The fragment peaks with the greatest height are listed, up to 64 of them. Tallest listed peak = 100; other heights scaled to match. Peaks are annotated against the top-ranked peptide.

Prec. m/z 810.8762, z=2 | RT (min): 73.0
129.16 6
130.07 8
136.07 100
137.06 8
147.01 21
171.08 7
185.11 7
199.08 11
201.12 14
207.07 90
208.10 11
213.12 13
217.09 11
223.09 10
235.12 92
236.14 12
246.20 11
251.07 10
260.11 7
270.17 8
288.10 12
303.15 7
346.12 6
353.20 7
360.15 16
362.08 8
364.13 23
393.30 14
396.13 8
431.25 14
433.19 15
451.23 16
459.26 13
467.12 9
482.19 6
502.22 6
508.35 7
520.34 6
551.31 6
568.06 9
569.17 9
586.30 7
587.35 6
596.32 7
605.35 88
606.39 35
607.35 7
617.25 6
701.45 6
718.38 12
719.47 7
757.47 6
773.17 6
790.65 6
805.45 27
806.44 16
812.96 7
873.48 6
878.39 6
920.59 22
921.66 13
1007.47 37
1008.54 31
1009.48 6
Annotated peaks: y1-H2O = 129.16 | y1-NH3 = 130.07 | y1 = 147.01 | a2 = 207.07 | b2-H2O = 217.09 | b2 = 235.12 | y2 = 246.20 | b3-H2O = 346.12 | b3 = 364.13 | y3 = 393.30 | b4-H2O = 433.19 | b4 = 451.23 | y4 = 508.35 | a5 = 586.30 | b5-H2O = 596.32 | y5 = 605.35 | y5+i = 606.39 | y6 = 718.38 | y6+i = 719.47 | y7 = 805.45 | y7+i = 806.44 | y8 = 920.59 | y8+i = 921.66 | y9 = 1007.47
Proposed sequence: YAESYSDSLPDFVK
Assignment confidence: 99%
Could also be: none close
Modified residues: none
Molecular formula: C74H105N15O26
Monoisotopic mass: 1619.7355 Da
Error: +1.4 ppm
Bond coverage: 12 of 13
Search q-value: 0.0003
Precursor neutral mass: 1619.738 Da
Order not shown by the fragments: Y1-A2

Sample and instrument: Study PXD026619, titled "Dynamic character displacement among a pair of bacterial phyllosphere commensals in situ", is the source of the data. Species listed for the study: Rhizobium sp. Leaf68 and Sphingomonas sp. Leaf257. The enzyme used for digestion was trypsin. The mass spectrometer used was Orbitrap Fusion, with HCD as the fragmentation method. Low-resolution MS/MS; allow 0.5 m/z on fragment masses.